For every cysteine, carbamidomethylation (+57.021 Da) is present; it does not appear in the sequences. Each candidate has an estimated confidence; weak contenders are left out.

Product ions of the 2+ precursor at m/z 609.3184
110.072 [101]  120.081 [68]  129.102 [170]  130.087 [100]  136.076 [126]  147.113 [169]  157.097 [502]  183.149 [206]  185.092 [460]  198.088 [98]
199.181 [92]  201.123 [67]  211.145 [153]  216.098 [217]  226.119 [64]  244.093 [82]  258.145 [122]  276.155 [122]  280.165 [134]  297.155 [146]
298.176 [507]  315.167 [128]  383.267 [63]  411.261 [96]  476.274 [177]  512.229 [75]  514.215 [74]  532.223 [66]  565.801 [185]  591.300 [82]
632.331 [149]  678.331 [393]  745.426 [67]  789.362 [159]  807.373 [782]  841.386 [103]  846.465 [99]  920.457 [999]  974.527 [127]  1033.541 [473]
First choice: SPLLESDSIEK (99%)
Mods: none
Chemical formula: C52H88N12O21
Calculated mass: 1216.6187 Da
Precursor mass error: +2.9 ppm
Share of listed intensity explained: 76%
Protein: Proteasome subunit alpha type-5 (PUP2, P32379)
Location: 56-66
Taxon: Saccharomyces cerevisiae
Neutral mass: 1216.622 Da
Termini: one end was not made by the enzyme
Order not shown by the fragments: S8-I9
Identified fragments: y1-18 129.10, y1-17 130.09, y1 147.11, a2 157.10, int. PL-28 183.15, b2 185.09, int. SI 201.12, int. PL 211.15, y2-18 258.15, y2 276.16, b3-18 280.17, b3 298.18, a4 383.27, b4 411.26, y4 476.27, y10^2 565.80, y5 591.30, y6 678.33, y7-18 789.36, y7 807.37, y8 920.46, y9 1033.54

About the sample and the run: The sample was taken from Saccharomyces cerevisiae. Conditions of this sample: material: affinity-purified protein complexes from cell lysate; medium: YPD rich medium; time: grown to OD600 1.0; extract: anti-FLAG or IgG bead affinity purification, on-bead trypsin digest. The protease used was trypsin. Acquisition: HCD on Q Exactive HF.